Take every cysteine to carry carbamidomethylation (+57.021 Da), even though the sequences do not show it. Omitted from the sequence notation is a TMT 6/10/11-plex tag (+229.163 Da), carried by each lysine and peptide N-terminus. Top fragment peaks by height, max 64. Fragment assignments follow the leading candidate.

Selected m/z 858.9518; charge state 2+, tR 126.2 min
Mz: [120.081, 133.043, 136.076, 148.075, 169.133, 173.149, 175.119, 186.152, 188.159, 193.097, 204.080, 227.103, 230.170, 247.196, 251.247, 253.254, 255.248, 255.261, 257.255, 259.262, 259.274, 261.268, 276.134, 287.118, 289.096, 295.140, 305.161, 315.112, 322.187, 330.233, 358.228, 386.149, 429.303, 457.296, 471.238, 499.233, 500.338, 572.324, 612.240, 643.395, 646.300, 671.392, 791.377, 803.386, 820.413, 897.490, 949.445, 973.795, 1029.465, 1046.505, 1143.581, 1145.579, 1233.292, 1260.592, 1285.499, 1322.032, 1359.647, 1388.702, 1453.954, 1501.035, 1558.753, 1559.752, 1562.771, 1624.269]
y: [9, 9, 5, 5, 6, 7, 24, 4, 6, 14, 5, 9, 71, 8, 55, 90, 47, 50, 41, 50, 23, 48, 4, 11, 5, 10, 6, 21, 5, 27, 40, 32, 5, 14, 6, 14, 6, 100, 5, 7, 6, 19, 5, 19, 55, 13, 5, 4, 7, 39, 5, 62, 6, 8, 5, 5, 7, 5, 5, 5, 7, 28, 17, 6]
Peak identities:
ion	m/z
b3	572.32
cleaved tag	230.17
y10	1145.58
y7	820.41
b1	358.23
y9	1046.51
int. PGCA	386.15
a1	330.23
y1	175.12
int. PGC	315.11
y7-NH3	803.39
b4	671.39
int. PGCAI	499.23
b2	457.30
b6	897.49
imm. F	120.08
imm. C(cam)	133.04
y11	1260.59
a4	643.40
y2-NH3	305.16
int. PGCAIF	646.30
y8	949.45
a2	429.30
int. PEPGCA	612.24
int. GCA	289.10
y2	322.19
Leading candidate: QVDVPEPGCAIFR
P(correct): 99%
PTMs: only the fixed ones | Chemical formula: C73[13C]4H122N19[15N]O22S | Bonds covered: 8 of 12 | Precursor neutral mass: 1715.889 Da

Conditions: Biological source: Mytilus galloprovincialis. Sample details: material: oocytes; multiplexed conditions: seawater control, DMSO 1.5 M, ethylene glycol 1.5 M, each cryoprotectant with flash freezing or monitored slow freezing; fraction: 4. The protease used was trypsin. Acquisition was done on LTQ Orbitrap Elite.